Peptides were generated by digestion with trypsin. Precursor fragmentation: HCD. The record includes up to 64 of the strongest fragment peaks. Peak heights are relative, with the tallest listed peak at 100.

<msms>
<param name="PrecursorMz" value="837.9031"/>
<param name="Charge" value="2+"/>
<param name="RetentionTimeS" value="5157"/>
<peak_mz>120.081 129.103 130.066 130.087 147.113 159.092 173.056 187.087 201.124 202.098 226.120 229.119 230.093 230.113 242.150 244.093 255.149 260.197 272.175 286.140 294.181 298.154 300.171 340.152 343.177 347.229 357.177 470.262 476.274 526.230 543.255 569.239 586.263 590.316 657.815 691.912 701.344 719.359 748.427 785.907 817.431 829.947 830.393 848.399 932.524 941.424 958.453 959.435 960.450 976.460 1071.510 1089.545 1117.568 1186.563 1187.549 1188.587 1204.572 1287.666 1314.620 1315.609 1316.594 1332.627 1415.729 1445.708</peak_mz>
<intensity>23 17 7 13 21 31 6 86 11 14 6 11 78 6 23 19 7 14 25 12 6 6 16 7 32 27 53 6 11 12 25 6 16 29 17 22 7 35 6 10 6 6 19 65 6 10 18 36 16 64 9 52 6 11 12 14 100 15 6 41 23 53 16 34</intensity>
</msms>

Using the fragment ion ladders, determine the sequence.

With a charge of 2+, the precursor at m/z 837.9031 amounts to 1673.792 Da as a neutral molecule.

Series: y; read from: C-terminus; start: water plus a proton (19.018):
y1 147.113: +128.095 = K
y2 260.197: +113.084 = L/I
y3 347.229: +87.032 = S
y4 476.274: +129.045 = E
y5 590.316: +114.042 = N
y6 719.359: +129.043 = E
y7 848.399: +129.040 = E
y8 976.460: +128.061 = Q
y9 1089.545: +113.085 = L/I
y10 1204.572: +115.027 = D
y11 1332.627: +128.055 = Q
y12 1445.708: +113.081 = L/I
Mass difference, last y ion to MH+: 229.09 = a mass that would fit Q + T

The b ladder begins at 1.007 (a proton) and is read from the N-terminus:
b(n) 230.093: +229.086 = a mass that would fit D + N
b(n) 343.177: +113.084 = L/I
b(n) 586.263: +243.086 = a mass that would fit D + Q, or E + N, or G + W

That gives [229.086 Da]LQDLQEENESLK; these steps do not settle the rest. L stands for leucine or isoleucine, which have the same mass.

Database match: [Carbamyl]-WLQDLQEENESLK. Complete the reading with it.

Gap 229.086 -> [Carbamyl]-W (229.085)
Calculated mass 1673.790 Da; observed 1673.792 Da.

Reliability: high
Identified fragments: {"y10": 1204.572, "b1": 230.093, "y7": 848.399, "y8": 976.460, "int. LQD": 357.177, "y11": 1332.627, "y9": 1089.545, "y11-17": 1315.609, "y8-17": 959.435, "y6": 719.359, "y12": 1445.708, "b2": 343.177, "imm W": 159.092, "y5": 590.316, "y3": 347.229, "int. LQ": 242.150, "y1": 147.113, "int. QD": 244.093, "y7-18": 830.393, "y8-18": 958.453, "y1-18": 129.103, "y11-18^2": 657.815, "b4": 586.263, "y2": 260.197, "a1": 202.098, "y1-17": 130.087, "y10-17": 1187.549, "int. SL": 201.124, "y10-18": 1186.563, "y4": 476.274, "int. DL": 229.119, "y6-18": 701.344, "y11-18": 1314.620, "b4-17": 569.239, "int. LQDL": 470.262}